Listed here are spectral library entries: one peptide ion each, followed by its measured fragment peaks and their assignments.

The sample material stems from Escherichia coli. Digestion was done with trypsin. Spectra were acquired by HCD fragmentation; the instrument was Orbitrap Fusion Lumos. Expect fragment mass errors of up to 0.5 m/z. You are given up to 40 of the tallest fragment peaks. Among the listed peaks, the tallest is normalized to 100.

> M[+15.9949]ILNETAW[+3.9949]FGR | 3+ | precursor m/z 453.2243
* 110.34 51
* 120.31 76 [immonium F]
* 129.31 80
* 130.31 40
* 131.30 96
* 136.27 47
* 147.27 48
* 159.24 52
* 169.26 58
* 174.22 40
* 175.24 100 [y1]
* 183.31 53
* 185.28 43
* 197.27 53
* 199.24 80
* 211.30 45
* 215.25 40
* 226.25 39
* 227.27 58
* 228.26 53
* 233.22 56 [a2]
* 261.25 39 [b2]
* 310.28 43
* 338.22 41
* 340.20 60
* 341.26 74
* 345.26 38
* 355.26 42
* 375.22 53
* 379.28 81 [y3]
* 425.29 40
* 435.23 60
* 436.27 46
* 444.97 38
* 488.25 38 [b4]
* 521.34 50
* 569.29 45 [y4]
* 634.35 59
* 640.29 43 [y5]
* 747.42 39
Reliability: 90%

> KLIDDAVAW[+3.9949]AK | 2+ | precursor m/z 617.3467
* 120.23 26
* 129.19 100 [y1-18]
* 130.18 16
* 136.02 11
* 147.17 26 [y1]
* 175.12 32
* 197.18 18
* 199.12 17
* 218.18 23 [y2]
* 224.27 12 [b2-18]
* 225.22 11
* 229.07 12
* 242.21 15 [b2]
* 244.27 17
* 302.18 10
* 377.22 14
* 391.23 17 [y3-17]
* 395.09 10
* 401.14 24
* 408.17 23 [y3]
* 415.18 13
* 479.33 20 [y4]
* 514.23 13
* 564.31 13
* 599.37 11
* 608.57 13 [parent-18(2+)]
* 649.40 10 [y6]
* 677.30 14
* 755.47 16 [b7]
* 764.28 10 [y7]
* 826.31 13
* 840.39 15
* 843.44 12
* 879.38 16 [y8]
* 880.40 13
* 890.40 12
* 987.52 17
* 992.51 27 [y9]
* 993.55 20 [y9+i]
* 1105.66 21 [y10]
Reliability: 90%